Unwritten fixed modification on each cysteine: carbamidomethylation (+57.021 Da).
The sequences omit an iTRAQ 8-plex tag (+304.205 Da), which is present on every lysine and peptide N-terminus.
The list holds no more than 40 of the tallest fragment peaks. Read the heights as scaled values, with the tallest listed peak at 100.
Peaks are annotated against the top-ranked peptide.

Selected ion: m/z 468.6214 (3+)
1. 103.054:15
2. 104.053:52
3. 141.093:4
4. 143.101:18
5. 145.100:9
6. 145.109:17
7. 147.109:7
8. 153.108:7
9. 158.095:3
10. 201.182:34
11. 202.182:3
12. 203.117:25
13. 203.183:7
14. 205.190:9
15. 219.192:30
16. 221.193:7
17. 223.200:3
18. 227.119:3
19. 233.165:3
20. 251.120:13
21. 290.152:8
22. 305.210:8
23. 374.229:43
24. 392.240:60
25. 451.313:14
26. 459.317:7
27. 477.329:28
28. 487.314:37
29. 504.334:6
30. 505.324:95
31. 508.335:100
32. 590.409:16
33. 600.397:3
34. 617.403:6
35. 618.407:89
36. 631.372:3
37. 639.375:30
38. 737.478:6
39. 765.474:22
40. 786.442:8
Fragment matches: 451.31 y1, 508.34 y2, 639.38 y3, 786.44 y4, 392.24 b1, 505.32 b2, 618.41 b3, 765.47 b4, 487.31 b2-H2O, 600.40 b3-H2O, 477.33 a2, 590.41 a3, 737.48 a4, 104.05 imm(M), 305.21 cleaved tag
Best candidate: SILFMGK, very high
Backbone bonds with an ion: 6 of 6; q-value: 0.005; Order not fixed by the main ion series: none

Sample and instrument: Proteins were subjected to digestion with trypsin. Source instrument: Q Exactive.